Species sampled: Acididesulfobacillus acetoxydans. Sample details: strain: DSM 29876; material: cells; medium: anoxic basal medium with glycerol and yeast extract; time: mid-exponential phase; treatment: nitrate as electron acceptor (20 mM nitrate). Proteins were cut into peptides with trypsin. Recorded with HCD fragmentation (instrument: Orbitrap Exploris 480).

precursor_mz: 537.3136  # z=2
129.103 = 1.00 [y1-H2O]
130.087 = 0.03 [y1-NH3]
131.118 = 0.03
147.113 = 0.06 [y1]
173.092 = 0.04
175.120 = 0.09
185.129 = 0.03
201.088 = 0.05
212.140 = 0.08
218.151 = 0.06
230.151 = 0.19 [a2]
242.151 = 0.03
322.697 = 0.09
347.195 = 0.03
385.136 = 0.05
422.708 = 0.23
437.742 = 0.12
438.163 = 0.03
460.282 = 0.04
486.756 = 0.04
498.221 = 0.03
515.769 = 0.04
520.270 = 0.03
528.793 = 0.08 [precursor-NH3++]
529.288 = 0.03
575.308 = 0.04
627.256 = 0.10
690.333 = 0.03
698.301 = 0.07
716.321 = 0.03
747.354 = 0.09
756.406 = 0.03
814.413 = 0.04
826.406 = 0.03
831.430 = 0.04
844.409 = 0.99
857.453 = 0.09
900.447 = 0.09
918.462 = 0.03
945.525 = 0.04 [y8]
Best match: KEELEGKIK (0.60); alternatively VSWRRELK (0.10)
Probable co-eluting peptide: TKPGDDLEAK, 2+, precursor 537.28. Ions: 218.15 = y2, 347.20 = y3, 575.31 = y5, 690.33 = y6, 747.35 = y7, 844.41 = y8